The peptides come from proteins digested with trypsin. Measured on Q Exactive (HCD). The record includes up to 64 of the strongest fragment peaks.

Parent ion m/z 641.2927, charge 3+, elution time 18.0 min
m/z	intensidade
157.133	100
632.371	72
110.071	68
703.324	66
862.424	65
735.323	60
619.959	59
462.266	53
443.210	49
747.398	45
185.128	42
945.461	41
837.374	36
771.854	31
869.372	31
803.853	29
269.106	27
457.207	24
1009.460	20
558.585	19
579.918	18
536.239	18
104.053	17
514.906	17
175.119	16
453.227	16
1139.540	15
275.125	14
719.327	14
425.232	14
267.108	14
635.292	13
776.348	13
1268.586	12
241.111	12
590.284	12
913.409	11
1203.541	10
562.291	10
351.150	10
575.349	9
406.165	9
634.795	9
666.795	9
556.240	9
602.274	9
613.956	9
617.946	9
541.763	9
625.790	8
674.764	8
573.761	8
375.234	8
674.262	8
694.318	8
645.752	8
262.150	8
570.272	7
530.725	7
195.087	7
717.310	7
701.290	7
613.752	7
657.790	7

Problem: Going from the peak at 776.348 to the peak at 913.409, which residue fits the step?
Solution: The two peaks differ by 137.061; this matches histidine (H), residue mass 137.059.

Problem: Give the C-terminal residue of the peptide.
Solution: Arginine (R).

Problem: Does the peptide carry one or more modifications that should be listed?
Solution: Yes. Reportable: oxidation on M9.

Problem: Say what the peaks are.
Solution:
157.133  a2
632.371  y6
110.071  H immonium
703.324  y13-CH4SO^2
862.424  y8
735.323  y13^2
619.959  prec-CH4SO^3
462.266  y4
747.398  y7
185.128  b2
945.461  y9-CH4SO
837.374  y15-CH4SO^2
771.854  y14-CH4SO^2
869.372  y15^2
803.853  y14^2
269.106  internal-MH
457.207  b8^2
1009.460  y9
579.918  y15^3
536.239  y14^3
104.053  M immonium
175.119  y1
453.227  b4
1139.540  y11-CH4SO
275.125  internal-HH
719.327  b6
425.232  a4
267.108  internal-HE
635.292  prec-H2O^3
776.348  b7
1268.586  y12-CH4SO
241.111  internal-MH-CO
590.284  b5
913.409  b8
1203.541  y11
562.291  a5
575.349  y5
406.165  internal-MHH
634.795  y12-CH4SO^2
666.795  y12^2
602.274  y11^2
541.763  y10-CH4SO^2
674.764  b12^2 M+1
573.761  y10^2
375.234  y3
674.262  b12^2
645.752  b11^2
262.150  y2
570.272  y11-CH4SO^2
530.725  b9^2
195.087  internal-GH
657.790  y12-H2O^2

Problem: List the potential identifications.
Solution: AIMHHEGHM(+15.99)DDGISLSR
Confidence: confident